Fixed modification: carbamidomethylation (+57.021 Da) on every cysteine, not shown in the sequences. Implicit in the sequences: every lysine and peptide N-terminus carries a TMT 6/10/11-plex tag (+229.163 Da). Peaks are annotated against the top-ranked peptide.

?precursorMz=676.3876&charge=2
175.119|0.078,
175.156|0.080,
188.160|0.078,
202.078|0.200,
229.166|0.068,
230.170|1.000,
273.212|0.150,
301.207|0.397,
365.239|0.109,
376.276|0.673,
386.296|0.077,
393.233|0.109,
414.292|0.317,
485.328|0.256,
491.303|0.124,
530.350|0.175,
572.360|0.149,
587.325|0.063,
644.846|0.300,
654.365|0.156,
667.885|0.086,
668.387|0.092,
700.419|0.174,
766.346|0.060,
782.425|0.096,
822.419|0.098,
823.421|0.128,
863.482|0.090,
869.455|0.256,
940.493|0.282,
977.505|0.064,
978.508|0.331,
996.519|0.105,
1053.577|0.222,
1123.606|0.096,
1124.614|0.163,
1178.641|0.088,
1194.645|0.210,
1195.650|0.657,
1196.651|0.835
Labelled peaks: y1 at 376.28; parent-17(2+) at 667.89; whole tag at 230.17; parent-17(2+) isotope at 668.39
Leading candidate: TGGTIGMEK
Assignment confidence: 0.40

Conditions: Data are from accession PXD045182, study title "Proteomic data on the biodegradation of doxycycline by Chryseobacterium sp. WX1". In terms of species, the sample is from Chryseobacterium sp. P567. Experimental condition: strain: WX1; material: cells; time: 24 h; medium: doxycycline degradation medium. The peptides come from proteins digested with trypsin. The fragmentation method was HCD, and the measurements were made on Orbitrap Exploris 480.